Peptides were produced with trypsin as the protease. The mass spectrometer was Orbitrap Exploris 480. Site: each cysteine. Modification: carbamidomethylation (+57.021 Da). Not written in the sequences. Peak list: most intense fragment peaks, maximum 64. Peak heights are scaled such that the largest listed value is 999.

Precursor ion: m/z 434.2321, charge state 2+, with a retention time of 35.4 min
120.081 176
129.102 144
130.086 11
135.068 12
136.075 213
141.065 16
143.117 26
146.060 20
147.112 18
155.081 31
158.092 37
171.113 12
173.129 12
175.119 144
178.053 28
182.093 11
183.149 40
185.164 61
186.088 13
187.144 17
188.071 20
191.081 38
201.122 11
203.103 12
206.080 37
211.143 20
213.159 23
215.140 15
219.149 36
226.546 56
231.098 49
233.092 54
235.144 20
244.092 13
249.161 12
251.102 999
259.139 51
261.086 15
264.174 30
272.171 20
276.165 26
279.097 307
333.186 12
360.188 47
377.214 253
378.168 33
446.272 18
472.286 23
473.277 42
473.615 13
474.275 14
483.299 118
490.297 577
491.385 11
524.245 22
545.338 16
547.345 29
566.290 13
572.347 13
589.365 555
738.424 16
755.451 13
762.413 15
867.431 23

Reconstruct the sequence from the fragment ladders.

Precursor (2+) at m/z 434.2321: neutral mass 866.450 Da.

y-ion ladder, read starting at the C-terminus, from H2O plus a proton (19.018):
y1 175.119: +156.101 = R
y2 276.165: +101.046 = T
y3 377.214: +101.049 = T
y4 490.297: +113.083 = L/I
y5 589.365: +99.068 = V
Gap between the last y ion and the whole peptide (MH+): 278.09 = a mass that would fit D + Y, or F + M, or M + M(+15.99)

The b ladder begins at 1.007 (a proton) and is read from the N-terminus:
b2 279.097: +278.090 = a mass that would fit D + Y, or F + M, or M + M(+15.99)
b3 378.168: +99.071 = V

Partial sequence: [278.090]VLTTR. L stands for leucine or isoleucine, which have the same mass.

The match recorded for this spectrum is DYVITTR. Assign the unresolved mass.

The gap of 278.090 is DY, calculated 278.090.
The whole peptide comes to 866.450 Da, against 866.450 measured.

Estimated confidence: 98%
Explained peaks:
  175.119 y1
  276.165 y2
  377.214 y3
  490.297 y4
  589.365 y5
  279.097 b2
  378.168 b3
  158.092 y1-NH3
  259.139 y2-NH3
  360.188 y3-NH3
  472.286 y4-H2O
  261.086 b2-H2O
  251.102 a2
  185.164 VI-CO internal
  187.144 IT-CO internal
  203.103 TT internal
  213.159 VI internal
  215.140 IT internal
  136.075 imm Y